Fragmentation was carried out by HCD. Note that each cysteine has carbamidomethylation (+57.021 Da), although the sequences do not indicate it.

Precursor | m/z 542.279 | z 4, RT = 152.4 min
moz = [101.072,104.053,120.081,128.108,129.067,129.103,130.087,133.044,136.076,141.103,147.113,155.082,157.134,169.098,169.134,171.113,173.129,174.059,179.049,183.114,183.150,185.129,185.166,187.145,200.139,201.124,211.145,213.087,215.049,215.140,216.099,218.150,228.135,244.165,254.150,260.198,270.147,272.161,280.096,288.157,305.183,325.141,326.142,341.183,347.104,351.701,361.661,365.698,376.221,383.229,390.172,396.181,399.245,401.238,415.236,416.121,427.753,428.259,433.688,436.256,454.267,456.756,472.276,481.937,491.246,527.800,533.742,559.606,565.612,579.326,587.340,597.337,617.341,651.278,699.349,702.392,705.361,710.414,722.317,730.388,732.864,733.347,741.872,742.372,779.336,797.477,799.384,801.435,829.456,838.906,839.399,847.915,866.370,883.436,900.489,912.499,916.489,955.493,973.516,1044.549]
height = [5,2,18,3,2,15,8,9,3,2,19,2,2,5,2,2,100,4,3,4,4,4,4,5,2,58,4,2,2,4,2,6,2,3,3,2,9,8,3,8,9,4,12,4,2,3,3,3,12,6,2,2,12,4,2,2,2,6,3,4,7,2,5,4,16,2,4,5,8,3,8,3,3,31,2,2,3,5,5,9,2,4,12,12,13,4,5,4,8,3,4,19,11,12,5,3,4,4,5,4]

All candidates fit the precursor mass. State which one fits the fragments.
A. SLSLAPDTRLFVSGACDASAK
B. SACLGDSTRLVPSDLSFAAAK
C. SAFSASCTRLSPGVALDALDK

It's A: SLSLAPDTRLFVSGACDASAK.

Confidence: 99%
Peak annotations:
173.13 → a2
201.12 → b2
651.28 → y6
847.92 → y16^2
147.11 → y1
120.08 → imm(F)
491.25 → y5
129.10 → y1-18
779.34 → y8
376.22 → y4
883.44 → y17^2
326.14 → y6^2
742.37 → y14^2+i
741.87 → y14^2
866.37 → y9
133.04 → imm(C(cam))
305.18 → y3
730.39 → int PDTRLF
270.15 → b3-18
130.09 → y1-17
565.61 → y16^3
272.16 → int SLA
288.16 → b3
454.27 → b5-18
218.15 → y2
383.23 → b4-18
722.32 → y7
472.28 → b5
169.10 → int AP
799.38 → y15^2
101.07 → int GA-28
401.24 → b4
839.40 → y16-17^2
185.13 → int LA
183.11 → b2-18
838.91 → y16-18^2
254.15 → int SLA-18
433.69 → y9^2
361.66 → y7^2
213.09 → int PD
157.13 → int LA-28
129.07 → int GA
141.10 → int AP-28
390.17 → y8^2
347.10 → int ACD
732.86 → y14-18^2
216.10 → int SGA
200.14 → y2-18
527.80 → b10^2